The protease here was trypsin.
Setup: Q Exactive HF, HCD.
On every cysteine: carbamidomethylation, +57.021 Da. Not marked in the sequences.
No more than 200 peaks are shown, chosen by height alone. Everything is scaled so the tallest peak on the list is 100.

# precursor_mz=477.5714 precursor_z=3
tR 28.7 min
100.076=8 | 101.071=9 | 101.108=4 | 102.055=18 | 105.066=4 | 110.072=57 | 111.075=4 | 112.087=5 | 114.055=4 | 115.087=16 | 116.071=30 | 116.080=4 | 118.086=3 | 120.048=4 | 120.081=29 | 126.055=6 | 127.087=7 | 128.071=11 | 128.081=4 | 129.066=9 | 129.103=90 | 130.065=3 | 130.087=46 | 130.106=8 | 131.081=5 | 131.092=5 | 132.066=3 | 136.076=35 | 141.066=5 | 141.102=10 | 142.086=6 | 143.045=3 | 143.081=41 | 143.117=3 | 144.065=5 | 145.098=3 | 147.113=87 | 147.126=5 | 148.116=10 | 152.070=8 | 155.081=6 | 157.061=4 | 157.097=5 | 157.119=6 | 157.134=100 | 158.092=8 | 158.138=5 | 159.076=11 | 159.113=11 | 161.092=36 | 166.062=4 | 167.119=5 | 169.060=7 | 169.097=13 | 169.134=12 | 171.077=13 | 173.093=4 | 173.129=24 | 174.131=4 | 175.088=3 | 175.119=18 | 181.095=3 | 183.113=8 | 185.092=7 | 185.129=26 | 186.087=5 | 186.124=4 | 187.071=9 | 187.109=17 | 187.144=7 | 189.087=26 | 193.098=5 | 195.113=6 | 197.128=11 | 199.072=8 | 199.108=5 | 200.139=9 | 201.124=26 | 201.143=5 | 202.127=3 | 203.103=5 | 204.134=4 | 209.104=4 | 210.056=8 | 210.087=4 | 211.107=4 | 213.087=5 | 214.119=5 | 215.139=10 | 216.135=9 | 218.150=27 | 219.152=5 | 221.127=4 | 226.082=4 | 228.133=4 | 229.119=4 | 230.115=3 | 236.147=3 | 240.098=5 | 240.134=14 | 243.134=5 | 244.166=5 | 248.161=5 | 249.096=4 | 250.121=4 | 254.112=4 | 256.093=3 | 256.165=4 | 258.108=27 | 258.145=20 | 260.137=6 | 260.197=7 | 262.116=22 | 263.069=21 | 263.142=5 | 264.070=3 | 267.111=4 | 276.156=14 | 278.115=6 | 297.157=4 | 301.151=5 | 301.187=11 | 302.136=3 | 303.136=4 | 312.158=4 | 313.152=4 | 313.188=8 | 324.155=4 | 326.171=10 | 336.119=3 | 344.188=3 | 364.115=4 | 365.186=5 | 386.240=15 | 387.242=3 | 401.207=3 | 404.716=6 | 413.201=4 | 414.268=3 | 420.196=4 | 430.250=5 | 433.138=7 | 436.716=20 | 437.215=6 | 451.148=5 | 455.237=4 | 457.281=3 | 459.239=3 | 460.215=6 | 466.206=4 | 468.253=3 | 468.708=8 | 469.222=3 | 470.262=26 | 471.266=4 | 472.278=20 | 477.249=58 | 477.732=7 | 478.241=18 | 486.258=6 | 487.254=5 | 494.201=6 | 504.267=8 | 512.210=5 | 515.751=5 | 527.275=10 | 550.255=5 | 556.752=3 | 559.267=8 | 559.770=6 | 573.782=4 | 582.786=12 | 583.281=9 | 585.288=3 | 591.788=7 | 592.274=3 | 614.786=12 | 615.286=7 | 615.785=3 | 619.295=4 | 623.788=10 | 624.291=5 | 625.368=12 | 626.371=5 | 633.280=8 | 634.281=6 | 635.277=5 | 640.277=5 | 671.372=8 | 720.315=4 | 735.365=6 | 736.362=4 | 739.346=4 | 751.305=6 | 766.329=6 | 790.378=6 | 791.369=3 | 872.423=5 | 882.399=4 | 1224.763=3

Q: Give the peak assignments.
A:
147.113  y1
218.150  y2
365.186  y3
735.365  y6
872.423  y7
436.716  y7 2+
515.751  y9 2+
623.788  y11 2+
185.129  b2
401.207  b4
559.267  b6
129.103  y1-H2O
130.087  y1-NH3
200.139  y2-H2O
201.124  y2-NH3
301.187  y3-CH4SO
414.268  y4-CH4SO
671.372  y6-CH4SO
404.716  y7-CH4SO 2+
550.255  y10-H2O 2+
591.788  y11-CH4SO 2+
614.786  y11-H2O 2+
167.119  b2-H2O
468.708  b9-NH3 2+
157.134  a2
101.071  imm. Q
101.108  imm. K
102.055  imm. E
110.072  imm. H
111.075  imm. H isotope
130.106  y1-H2O isotope
148.116  y1 isotope
158.138  a2 isotope
202.127  y2-NH3 isotope
219.152  y2 isotope
437.215  y7 2+ isotope
615.286  y11-H2O 2+ isotope
615.785  y11-H2O 2+ 2nd isotope
624.291  y11 2+ isotope
736.362  y6 isotope

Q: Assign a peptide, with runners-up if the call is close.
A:
1. ALESGTHEQLM[Oxidation]AK [0.99]

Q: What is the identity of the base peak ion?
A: That's a2 at m/z 157.134, in other words the first 2 residues (AL), charge 1+, minus CO.